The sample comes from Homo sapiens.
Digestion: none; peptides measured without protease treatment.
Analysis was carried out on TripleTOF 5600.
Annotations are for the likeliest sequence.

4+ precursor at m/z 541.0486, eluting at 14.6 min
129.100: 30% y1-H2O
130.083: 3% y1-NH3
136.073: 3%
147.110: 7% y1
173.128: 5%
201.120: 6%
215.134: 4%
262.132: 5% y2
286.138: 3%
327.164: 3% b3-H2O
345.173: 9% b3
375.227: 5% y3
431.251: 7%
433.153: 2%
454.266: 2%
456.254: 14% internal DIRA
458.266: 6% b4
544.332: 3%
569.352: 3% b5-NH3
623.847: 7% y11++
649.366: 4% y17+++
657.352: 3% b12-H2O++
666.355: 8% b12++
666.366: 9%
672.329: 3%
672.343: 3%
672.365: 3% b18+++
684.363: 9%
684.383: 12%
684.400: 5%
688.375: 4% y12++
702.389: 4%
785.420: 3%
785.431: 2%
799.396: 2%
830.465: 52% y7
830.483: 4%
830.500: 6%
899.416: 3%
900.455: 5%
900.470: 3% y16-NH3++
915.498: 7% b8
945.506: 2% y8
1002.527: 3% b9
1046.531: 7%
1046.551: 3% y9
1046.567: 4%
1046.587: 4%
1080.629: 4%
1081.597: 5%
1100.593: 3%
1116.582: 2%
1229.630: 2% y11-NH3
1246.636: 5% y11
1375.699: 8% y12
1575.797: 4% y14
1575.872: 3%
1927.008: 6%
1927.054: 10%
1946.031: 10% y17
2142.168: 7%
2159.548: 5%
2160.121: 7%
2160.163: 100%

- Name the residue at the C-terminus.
  Lysine [K].

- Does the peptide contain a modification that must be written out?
  None.

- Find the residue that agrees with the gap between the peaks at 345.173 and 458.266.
  Here the gap is 113.093, a match for leucine or isoleucine (L/I) with its residue mass of 113.084.

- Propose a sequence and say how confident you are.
  #1 SKEIKTVESITDIRADIDK, firm

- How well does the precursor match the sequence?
  theoretical_mz=541.0482; error=+0.7 ppm.